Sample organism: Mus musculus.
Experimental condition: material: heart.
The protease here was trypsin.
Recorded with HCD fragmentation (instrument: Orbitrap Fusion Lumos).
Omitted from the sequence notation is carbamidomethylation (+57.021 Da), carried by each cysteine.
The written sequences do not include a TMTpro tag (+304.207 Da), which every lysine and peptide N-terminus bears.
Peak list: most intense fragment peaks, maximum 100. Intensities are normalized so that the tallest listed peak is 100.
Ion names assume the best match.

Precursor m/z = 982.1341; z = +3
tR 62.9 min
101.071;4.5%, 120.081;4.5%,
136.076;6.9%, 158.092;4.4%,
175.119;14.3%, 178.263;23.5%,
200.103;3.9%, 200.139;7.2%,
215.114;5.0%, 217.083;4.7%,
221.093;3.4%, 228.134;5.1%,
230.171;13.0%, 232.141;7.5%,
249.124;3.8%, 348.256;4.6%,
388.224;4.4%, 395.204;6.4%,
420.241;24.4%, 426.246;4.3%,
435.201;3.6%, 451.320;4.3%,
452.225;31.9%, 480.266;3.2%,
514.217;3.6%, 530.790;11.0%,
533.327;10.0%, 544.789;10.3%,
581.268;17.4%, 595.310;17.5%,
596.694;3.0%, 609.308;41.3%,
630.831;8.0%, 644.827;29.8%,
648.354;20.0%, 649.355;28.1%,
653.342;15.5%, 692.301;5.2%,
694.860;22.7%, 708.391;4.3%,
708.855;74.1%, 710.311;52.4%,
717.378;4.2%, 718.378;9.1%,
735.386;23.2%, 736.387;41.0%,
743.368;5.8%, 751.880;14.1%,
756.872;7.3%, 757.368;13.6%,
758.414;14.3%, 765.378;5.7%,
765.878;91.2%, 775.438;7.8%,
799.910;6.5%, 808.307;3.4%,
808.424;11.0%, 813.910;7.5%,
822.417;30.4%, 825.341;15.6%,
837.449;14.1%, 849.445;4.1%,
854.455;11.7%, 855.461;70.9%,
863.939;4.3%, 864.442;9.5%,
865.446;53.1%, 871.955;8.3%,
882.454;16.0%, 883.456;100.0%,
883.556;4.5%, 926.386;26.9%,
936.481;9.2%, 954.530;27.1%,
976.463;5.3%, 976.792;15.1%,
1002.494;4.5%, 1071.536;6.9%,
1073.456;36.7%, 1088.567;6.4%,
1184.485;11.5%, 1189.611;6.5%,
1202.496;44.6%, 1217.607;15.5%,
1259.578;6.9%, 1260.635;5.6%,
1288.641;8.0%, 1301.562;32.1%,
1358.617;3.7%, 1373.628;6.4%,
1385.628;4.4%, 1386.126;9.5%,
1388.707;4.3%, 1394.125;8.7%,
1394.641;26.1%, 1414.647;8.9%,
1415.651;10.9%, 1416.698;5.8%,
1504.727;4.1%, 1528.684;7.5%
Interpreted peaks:
mz,ion
175.119,y1 +R
232.141,y2 +G
395.204,y3 +Y
452.225,y4 +G
581.268,y5 +E
710.311,y6 +E
825.341,y7 +D
926.386,y8 +T
1073.456,y9 +F
1202.496,y10 +E
1301.562,y11 +V
1414.647,y12 +L
1528.684,y13 +N
775.438,b4
388.224,b4^2
480.266,b6^2 +PS
1088.567,b7 +E
544.789,b7^2
1217.607,b8 +E
609.308,b8^2
1288.641,b9 +A
644.827,b9^2
1416.698,b10 +Q
708.855,b10^2
765.878,b11^2 +N
822.417,b12^2 +L
871.955,b13^2 +V
936.481,b14^2 +E
158.092,y1-NH3
215.114,y2-NH3
435.201,y4-NH3
692.301,y6-H2O
808.307,y7-NH3
1184.485,y10-H2O
758.414,b4-NH3
855.461,b5-NH3
1071.536,b7-NH3
756.872,b11-H2O^2
757.368,b11-NH3^2
813.910,b12-NH3^2
348.256,a1
1189.611,a8
1388.707,a10
976.463,prec-NH3^3
200.103,AQ internal
200.139,NL-CO internal
217.083,SE internal
221.093,GY internal
228.134,NL internal
249.124,FT internal
514.217,PSEEA internal
101.071,Imm-Q
120.081,Imm-F
136.076,Imm-Y
976.792,prec-NH3^3+i
1415.651,y12+i
Putative peptide: ARENPSEEAQNLVEFTDEEGYGR (99%)
Modifications: only the fixed ones
Molecular formula: C118[13C]7H191N33[15N]2O47
Calculated mass: 2943.3807 Da
Explained intensity: 58%
Source protein: Splicing factor 3A subunit 3 (Sf3a3, Q9D554)
Taxon: Mus musculus
Observed mass: 2943.380 Da